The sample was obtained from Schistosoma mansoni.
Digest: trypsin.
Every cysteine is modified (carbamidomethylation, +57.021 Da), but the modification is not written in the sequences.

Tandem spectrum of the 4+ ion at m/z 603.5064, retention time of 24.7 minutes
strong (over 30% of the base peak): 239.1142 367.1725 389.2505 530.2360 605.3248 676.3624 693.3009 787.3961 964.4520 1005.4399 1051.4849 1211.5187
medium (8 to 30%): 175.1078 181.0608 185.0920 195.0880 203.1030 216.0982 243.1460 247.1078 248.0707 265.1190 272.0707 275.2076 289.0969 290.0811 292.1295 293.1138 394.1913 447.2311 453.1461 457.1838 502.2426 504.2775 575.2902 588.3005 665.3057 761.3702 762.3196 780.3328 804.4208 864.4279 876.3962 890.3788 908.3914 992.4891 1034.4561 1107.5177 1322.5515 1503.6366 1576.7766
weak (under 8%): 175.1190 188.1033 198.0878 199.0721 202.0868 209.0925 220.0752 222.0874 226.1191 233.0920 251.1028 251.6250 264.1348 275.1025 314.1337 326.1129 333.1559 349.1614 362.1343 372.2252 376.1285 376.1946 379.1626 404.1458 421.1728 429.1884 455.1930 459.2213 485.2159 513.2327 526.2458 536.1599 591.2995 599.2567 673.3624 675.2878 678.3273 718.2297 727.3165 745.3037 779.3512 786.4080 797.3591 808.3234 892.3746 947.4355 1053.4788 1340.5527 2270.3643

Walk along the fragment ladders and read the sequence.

Converting the precursor at m/z 603.5064 (4+) to neutral mass gives 2409.996 Da.

y ladder, starting at 19.018 for water plus a proton, read from the C-terminus:
y2 275.2076: +256.1898 = tentatively K + K
y3 389.2505: +114.0429 = N
y4 504.2775: +115.0270 = D
y5 605.3248: +101.0473 = T
y6 676.3624: +71.0376 = A
y7 804.4208: +128.0584 = Q
y8 964.4520: +160.0312 = C(+57.02)
y9 1051.4849: +87.0329 = S
y10 1211.5187: +160.0338 = C(+57.02)
y11 1340.5527: +129.0340 = E
From: last y ion; to: whole peptide (MH+); difference: 1070.45 = a gap of unknown composition

b ladder, read from the N-terminal end, beginning with a proton (1.007):
b2 239.1142: +238.1069 = tentatively H + T, order unknown
b3 367.1725: +128.0583 = Q
b4 530.2360: +163.0635 = Y
b5 693.3009: +163.0649 = Y
b6 780.3328: +87.0319 = S
b7 908.3914: +128.0586 = Q

Between the cleavages of b 908.3914 and y 1340.5527, by the precursor mass: 163.07 = Y

Together the steps give [gap 238.1069]QYYSQYECSCQATDN[gap 256.1898], with each open stretch written as its mass.

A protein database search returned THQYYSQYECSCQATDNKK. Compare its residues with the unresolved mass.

238.1069 Da is TH, whose residues add up to 238.107.
256.1898 Da is KK, whose residues add up to 256.190.
Whole peptide: calculated 2409.995 Da, measured 2409.996.

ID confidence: 99%
Peak labels: 275.2076 [y2] | 389.2505 [y3] | 504.2775 [y4] | 605.3248 [y5] | 676.3624 [y6] | 804.4208 [y7] | 964.4520 [y8] | 1051.4849 [y9] | 526.2458 [y9^2] | 1211.5187 [y10] | 1340.5527 [y11] | 239.1142 [b2] | 367.1725 [b3] | 530.2360 [b4] | 693.3009 [b5] | 780.3328 [b6] | 908.3914 [b7] | 372.2252 [y3-NH3] | 588.3005 [y5-NH3] | 786.4080 [y7-H2O] | 787.3961 [y7-NH3] | 1034.4561 [y9-NH3] | 1322.5515 [y11-H2O] | 349.1614 [b3-H2O] | 675.2878 [b5-H2O] | 762.3196 [b6-H2O] | 890.3788 [b7-H2O] | 502.2426 [a4] | 665.3057 [a5] | 188.1033 [internal-SQ-CO] | 198.0878 [internal-SQ-H2O] | 216.0982 [internal-SQ] | 220.0752 [internal-CS-CO] | 233.0920 [internal-YS-H2O] | 243.1460 [internal-NK] | 248.0707 [internal-CS] | 251.1028 [internal-YS] | 264.1348 [internal-QY-CO] | 265.1190 [internal-YE-CO] | 272.0707 [internal-EC-H2O] | 275.1025 [internal-YE-H2O] | 289.0969 [internal-CQ] | 290.0811 [internal-EC] | 292.1295 [internal-QY] | 293.1138 [internal-YE] | 376.1285 [internal-SCQ] | 379.1626 [internal-YSQ] | 421.1728 [internal-QYE] | 429.1884 [internal-HQY] | 453.1461 [internal-YEC] | 455.1930 [internal-QYY] | 459.2213 [internal-TDNK] | 536.1599 [internal-CSCQ]